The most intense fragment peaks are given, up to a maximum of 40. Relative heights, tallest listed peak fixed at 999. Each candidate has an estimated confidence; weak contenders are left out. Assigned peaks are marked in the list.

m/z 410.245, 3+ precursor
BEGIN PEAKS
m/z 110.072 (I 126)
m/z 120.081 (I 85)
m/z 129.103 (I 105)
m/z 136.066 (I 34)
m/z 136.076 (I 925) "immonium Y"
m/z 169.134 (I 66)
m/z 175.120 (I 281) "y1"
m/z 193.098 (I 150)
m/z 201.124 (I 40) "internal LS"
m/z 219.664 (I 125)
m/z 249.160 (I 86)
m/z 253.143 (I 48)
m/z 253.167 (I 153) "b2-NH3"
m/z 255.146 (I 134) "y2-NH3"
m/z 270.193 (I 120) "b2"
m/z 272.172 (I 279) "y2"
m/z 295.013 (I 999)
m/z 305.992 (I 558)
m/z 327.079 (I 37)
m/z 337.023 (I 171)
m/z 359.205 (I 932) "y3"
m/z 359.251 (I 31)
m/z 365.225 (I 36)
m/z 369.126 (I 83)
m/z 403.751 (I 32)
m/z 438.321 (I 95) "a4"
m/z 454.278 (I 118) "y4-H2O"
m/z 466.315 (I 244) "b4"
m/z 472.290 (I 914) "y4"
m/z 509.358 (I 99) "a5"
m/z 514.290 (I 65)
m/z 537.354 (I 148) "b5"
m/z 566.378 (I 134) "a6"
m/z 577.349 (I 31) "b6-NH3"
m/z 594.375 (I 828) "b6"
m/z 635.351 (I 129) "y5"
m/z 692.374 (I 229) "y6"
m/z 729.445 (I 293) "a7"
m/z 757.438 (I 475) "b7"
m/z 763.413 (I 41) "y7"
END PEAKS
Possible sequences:
1. IRPVAGYLSPR (confidence 0.99)
Modified residues: none
Elemental formula: C56H93N17O14
Monoisotopic mass: 1227.7088 Da
Matched intensity: 70%
Bonds covered: 8 of 10
Protein match: Tryptophan 5-hydroxylase 1 (TPH1, P17752)
Residues: 229-239
Organism: Homo sapiens
Order not shown by the fragments: I1-R2, P3-V4

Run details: Sample origin: Homo sapiens. Fragmentation | HCD.